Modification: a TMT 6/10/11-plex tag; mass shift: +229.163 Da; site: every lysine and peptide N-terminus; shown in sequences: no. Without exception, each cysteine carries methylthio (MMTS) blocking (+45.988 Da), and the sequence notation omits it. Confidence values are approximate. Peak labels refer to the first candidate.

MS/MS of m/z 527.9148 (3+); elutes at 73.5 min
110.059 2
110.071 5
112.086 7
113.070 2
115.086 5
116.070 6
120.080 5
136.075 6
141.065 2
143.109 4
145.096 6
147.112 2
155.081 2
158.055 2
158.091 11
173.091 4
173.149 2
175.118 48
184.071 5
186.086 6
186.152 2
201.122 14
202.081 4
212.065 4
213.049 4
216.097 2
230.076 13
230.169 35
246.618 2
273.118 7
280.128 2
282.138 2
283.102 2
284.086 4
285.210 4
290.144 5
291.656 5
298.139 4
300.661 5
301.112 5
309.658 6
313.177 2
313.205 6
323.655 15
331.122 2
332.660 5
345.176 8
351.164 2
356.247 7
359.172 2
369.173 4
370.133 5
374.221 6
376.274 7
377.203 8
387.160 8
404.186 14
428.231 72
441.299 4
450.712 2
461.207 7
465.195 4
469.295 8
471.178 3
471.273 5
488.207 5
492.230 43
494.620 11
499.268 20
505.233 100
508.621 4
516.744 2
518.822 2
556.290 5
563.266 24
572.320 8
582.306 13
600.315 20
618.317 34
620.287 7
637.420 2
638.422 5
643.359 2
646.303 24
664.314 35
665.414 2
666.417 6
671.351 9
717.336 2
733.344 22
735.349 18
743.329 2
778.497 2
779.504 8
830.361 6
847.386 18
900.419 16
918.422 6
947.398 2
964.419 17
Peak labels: 175.118 -> y1 +R | 290.144 -> y2 +D | 404.186 -> y3 +N | 505.233 -> y4 +T | 618.317 -> y5 +I | 733.344 -> y6 +D | 847.386 -> y7 +N | 918.422 -> y8 +A | 377.203 -> b1 +M[Oxidation] | 492.230 -> b2 +D | 563.266 -> b3 +A | 664.314 -> b4 +T | 735.349 -> b5 +A | 964.419 -> b7 +ND | 158.091 -> y1-17 | 273.118 -> y2-17 | 387.160 -> y3-17 | 488.207 -> y4-17 | 830.361 -> y7-17 | 900.419 -> y8-18 | 450.712 -> y8-18(2+) | 428.231 -> b2-64 | 499.268 -> b3-64 | 600.315 -> b4-64 | 646.303 -> b4-18 | 671.351 -> b5-64 | 717.336 -> b5-18 | 947.398 -> b7-17 | 145.096 -> internal AT-28 | 155.081 -> internal AT-18 | 173.091 -> internal AT | 186.086 -> internal AN | 202.081 -> internal ND-28 | 216.097 -> internal TN | 230.076 -> internal ND | 301.112 -> internal AND | 331.122 -> internal TND | 112.086 -> imm. R-17 | 230.169 -> whole tag
Possible sequences: {"M[Oxidation]DATANDITNDR": 0.99}
Formula: C59[13C]4H105N18[15N]O26S
Calculated monoisotopic mass: 1580.7303 Da
Intensity explained: 70%
Backbone bonds with an ion: 11 of 11
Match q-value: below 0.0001
From protein: Protein disulfide-isomerase A4 (Pdia4, P38659)
Protein positions: 581-592
Neutral mass: 1580.723 Da

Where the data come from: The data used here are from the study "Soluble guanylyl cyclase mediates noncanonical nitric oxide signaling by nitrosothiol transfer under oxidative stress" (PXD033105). The study's record names Mus musculus and Rattus norvegicus. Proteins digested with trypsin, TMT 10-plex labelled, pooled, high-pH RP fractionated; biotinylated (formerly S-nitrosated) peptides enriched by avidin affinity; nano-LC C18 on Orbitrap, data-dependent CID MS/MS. Cleaved with trypsin. Instrument = Q Exactive HF.